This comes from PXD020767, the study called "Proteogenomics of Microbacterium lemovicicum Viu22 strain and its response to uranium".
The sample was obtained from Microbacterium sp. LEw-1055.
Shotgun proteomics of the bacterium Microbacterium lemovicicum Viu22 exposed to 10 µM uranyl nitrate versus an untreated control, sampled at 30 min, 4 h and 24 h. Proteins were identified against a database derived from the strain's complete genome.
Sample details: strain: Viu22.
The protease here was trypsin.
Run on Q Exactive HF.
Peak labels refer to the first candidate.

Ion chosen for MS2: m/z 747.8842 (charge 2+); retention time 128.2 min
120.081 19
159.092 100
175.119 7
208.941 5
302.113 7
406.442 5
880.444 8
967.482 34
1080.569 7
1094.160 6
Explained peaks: 175.119 y1 +R, 880.444 y7, 967.482 y8 +S, 1080.569 y9 +L, 302.113 internal DW, 159.092 W immonium
Ranking: {"LDWLSALEQYTR": "90%"}
Modifications: none | Chemical formula: C68H103N17O21 | Precursor mass error: +1.6 ppm | Order not fixed by the main ion series: L1-W3, A6-T11